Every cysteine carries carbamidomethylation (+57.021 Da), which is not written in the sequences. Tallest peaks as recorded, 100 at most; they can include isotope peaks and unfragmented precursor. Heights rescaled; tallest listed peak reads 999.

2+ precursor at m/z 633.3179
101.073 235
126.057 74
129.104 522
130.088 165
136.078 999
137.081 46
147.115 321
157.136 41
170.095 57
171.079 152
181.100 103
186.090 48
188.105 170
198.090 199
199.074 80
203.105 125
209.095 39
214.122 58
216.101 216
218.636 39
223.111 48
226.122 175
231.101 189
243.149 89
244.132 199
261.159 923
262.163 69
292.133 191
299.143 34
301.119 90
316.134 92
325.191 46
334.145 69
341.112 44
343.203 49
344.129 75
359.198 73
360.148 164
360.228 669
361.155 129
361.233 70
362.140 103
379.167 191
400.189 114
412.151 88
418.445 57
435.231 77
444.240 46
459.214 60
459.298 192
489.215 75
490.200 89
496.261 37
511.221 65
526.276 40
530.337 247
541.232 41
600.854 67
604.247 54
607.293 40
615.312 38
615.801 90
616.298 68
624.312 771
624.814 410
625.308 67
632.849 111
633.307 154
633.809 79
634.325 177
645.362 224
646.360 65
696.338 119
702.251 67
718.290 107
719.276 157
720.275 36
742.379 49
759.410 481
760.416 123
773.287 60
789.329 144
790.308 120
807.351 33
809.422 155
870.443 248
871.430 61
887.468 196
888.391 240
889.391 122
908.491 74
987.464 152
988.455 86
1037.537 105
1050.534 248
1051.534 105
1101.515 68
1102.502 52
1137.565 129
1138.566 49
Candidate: QSYQNDAVVNK
Estimated confidence: 0.99
Formula: C53H84N16O20
Calculated mass: 1264.6048 Da
Precursor mass error: +13.0 ppm
Bonds covered: 10 of 10
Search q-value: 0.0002
Protein: Methyltransferase domain-containing protein (RAK27_15500, A0AAW9JT87)
Position in protein: 210-220
Species: Carnobacterium maltaromaticum
Precursor neutral mass: 1264.621 Da
Residues the ladder does not order: none
Interpreted peaks: 147.115 (y1 +K), 261.159 (y2 +N), 360.228 (y3 +V), 459.298 (y4 +V), 530.337 (y5 +A), 645.362 (y6 +D), 759.410 (y7 +N), 887.468 (y8 +Q), 444.240 (y8++), 1050.534 (y9 +Y), 1137.565 (y10 +S), 216.101 (b2 +QS), 379.167 (b3 +Y), 129.104 (y1-H2O), 130.088 (y1-NH3), 243.149 (y2-H2O), 244.132 (y2-NH3), 343.203 (y3-NH3), 742.379 (y7-NH3), 870.443 (y8-NH3), 435.231 (y8-H2O++), 198.090 (b2-H2O), 199.074 (b2-NH3), 362.140 (b3-NH3), 489.215 (b4-H2O), 490.200 (b4-NH3), 604.247 (b5-NH3), 718.290 (b6-H2O), 719.276 (b6-NH3), 789.329 (b7-H2O), 790.308 (b7-NH3), 888.391 (b8-H2O), 987.464 (b9-H2O), 988.455 (b9-NH3), 1101.515 (b10-H2O), 1102.502 (b10-NH3), 101.073 (a1), 188.105 (a2), 624.312 (prec-H2O++), 214.122 (int. VN), 292.133 (int. YQ), 301.119 (int. NDA), 400.189 (int. NDAV), 136.078 (immonium Y), 137.081 (immonium Y M+1), 262.163 (y2 M+1), 361.233 (y3 M+1), 624.814 (prec-H2O++ M+1), 646.360 (y6 M+1), 720.275 (b6-NH3 M+1), 760.416 (y7 M+1), 889.391 (b8-H2O M+1), 1051.534 (y9 M+1), 1138.566 (y10 M+1)

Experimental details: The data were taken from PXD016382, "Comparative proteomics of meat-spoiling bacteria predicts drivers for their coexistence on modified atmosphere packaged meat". Experimental condition: material: bacterial cells; medium: meat simulation medium; time: exponential growth phase. Protease: trypsin. Recorded with HCD fragmentation (instrument: Q Exactive HF-X).